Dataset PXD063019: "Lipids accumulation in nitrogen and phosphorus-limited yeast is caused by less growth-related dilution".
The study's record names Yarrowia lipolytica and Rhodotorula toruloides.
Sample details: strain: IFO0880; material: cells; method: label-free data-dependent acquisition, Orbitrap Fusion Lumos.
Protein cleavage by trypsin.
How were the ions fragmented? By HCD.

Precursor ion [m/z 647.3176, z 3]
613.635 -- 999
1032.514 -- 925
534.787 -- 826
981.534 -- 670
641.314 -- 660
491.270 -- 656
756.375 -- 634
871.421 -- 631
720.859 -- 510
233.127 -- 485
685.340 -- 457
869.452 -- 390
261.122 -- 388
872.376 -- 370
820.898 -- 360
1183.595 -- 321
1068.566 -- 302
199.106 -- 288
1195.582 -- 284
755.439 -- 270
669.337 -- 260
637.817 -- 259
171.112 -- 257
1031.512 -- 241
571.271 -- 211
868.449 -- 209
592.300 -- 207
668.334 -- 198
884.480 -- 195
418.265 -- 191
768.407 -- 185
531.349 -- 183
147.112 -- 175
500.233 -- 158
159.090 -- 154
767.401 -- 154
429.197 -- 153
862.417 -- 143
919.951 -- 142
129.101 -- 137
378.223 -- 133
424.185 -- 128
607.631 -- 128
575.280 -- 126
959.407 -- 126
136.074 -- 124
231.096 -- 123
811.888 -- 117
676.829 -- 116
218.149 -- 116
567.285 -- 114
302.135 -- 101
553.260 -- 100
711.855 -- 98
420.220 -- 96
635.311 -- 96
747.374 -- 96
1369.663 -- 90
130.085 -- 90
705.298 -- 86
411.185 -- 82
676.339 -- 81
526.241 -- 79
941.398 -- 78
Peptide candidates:
1. TPTEAAWDSPESHISLAK	99%
Mods: none; Theoretical neutral mass: 1938.9323 Da; Precursor mass error: -0.7 ppm; Measured neutral mass: 1938.931 Da
Ions assigned: 129.101 is y_1-H2O, 130.085 is y_1-NH3, 147.112 is y_1, 159.090 is imm(W), 171.112 is a_2, 199.106 is b_2, 218.149 is y_2, 231.096 is int TE, 302.135 is int TEA, 378.223 is y_7^2, 411.185 is b_4-H2O, 418.265 is y_4, 429.197 is b_4, 491.270 is y_9^2, 500.233 is b_5, 531.349 is y_5, 534.787 is y_10^2, 553.260 is b_6-H2O, 571.271 is b_6, 592.300 is y_11^2, 613.635 is y_17^3, 641.314 is prec-H2O^3, 676.339 is y_12-H2O^2, 676.829 is y_12-NH3^2, 685.340 is y_12^2, 705.298 is b_13^2, 711.855 is y_13-H2O^2, 720.859 is y_13^2, 747.374 is y_14-H2O^2, 755.439 is y_7, 756.375 is y_14^2, 811.888 is y_15-H2O^2, 820.898 is y_15^2, 862.417 is y_16-H2O^2, 871.421 is y_16^2, 872.376 is b_8, 884.480 is y_8, 919.951 is y_17^2, 941.398 is b_9-H2O, 959.407 is b_9, 981.534 is y_9, 1068.566 is y_10, 1183.595 is y_11, 1369.663 is y_12